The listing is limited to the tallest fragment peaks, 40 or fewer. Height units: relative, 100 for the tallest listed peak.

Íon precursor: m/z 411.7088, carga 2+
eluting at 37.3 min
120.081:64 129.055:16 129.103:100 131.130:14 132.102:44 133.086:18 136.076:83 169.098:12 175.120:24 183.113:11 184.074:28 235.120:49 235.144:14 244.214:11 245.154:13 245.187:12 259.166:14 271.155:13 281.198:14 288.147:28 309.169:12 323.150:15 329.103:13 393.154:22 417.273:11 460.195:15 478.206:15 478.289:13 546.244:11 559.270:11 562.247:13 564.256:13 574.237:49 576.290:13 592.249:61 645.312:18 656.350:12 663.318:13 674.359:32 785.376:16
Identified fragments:
132.102  y1+ +I
235.120  b2+ +HP
478.206  b5+ +AGD
592.249  b6+ +N
288.147  b3-H2O+
460.195  b5-H2O+
574.237  b6-H2O+
564.256  a6+
Suggested sequence: HPAGDNVI - 0.98
Mods: none
Calculated monoisotopic mass: 821.4032 Da
Error: -0.1 ppm
Matched intensity: 28%
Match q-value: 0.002
Protein match: Ribosome biogenesis protein BOP1 (BOP1, Q14137)

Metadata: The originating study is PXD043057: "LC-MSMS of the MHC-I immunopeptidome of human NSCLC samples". Source organism: Homo sapiens. Experimental condition: material: lung tumor tissue; clinical group: non-small cell lung carcinoma; extract: MHC class I immunoprecipitation (W6/32), eluted peptides. Peptides analyzed as is, no protease digest. MS/MS acquired on orbitrap.